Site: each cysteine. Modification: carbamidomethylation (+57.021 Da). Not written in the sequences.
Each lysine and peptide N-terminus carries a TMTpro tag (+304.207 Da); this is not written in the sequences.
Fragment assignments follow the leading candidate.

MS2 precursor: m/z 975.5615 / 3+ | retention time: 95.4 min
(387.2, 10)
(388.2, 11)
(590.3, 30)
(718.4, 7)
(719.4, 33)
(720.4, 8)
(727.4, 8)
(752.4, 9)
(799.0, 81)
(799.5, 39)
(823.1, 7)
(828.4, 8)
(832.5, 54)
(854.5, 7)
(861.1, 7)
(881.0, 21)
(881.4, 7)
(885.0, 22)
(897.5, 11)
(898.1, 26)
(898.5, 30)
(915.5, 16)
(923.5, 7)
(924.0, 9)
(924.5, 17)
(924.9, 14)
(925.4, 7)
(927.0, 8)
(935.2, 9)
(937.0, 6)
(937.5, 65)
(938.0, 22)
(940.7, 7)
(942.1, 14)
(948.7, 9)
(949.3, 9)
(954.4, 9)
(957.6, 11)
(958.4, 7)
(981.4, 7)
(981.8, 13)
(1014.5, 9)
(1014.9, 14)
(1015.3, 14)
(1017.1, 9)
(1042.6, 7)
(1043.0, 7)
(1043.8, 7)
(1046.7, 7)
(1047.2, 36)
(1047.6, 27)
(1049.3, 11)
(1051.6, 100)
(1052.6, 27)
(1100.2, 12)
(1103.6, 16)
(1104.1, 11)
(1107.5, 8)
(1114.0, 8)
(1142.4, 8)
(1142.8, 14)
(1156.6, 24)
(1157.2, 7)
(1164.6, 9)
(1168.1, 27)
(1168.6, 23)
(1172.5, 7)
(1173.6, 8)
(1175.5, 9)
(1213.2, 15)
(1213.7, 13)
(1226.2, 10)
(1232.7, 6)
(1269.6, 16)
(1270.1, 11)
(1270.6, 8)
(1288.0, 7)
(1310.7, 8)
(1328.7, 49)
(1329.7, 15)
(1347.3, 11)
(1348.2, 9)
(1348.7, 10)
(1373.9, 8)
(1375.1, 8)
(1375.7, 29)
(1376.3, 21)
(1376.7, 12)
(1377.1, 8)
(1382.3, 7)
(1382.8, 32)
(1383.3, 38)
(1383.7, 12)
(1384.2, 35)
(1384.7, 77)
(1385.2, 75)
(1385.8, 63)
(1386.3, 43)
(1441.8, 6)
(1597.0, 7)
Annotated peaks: y3 +PDR 387.2, y7 727.4, y9 +GI 897.5, y10 +G 954.4, y11 +P 1051.6, y12 +L 1164.6, y13 +K 1597.0, y13++ 799.0, y15++ +GD 885.0, y19++ 1047.2, y20++ +L 1103.6, y21++ +E 1168.1, y22++ +D 1226.2, b3 +GLD 590.3, b4 +E 719.4, b5 +L 832.5, b10 1213.7, b11 +D 1328.7, b12++ +K 881.0, b13++ +L 937.5, b15++ +PG 1014.5, b16++ +G 1043.0, b20++ 1213.2, b21++ +L 1269.6, b23++ +PD 1375.7, b11-H2O 1310.7, b9 or b19++ 1156.6, b4 M+1 720.4, y11 M+1 1052.6, b11 M+1 1329.7
Shortlist:
1) GLDELPGGIGDKLPGGIGGLLPDR (confidence 0.99)
PTMs: only the fixed ones
Molecular formula: C118[13C]14H220N30[15N]4O39
Precursor mass error: -0.0 ppm
Bonds covered: 16 of 23
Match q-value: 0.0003
Stretches of unproven order: G1-L2, P6-I9, G18-L20, P22-D23

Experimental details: Organism(s): Streptomyces formicae. Experimental condition: material: whole-cell biomass; medium: SFM agar; time: 5 days growth. For digestion, trypsin was used. The measurements used Orbitrap Eclipse as the mass spectrometer and CID for fragmentation. Low-resolution MS/MS; allow 0.5 m/z on fragment masses.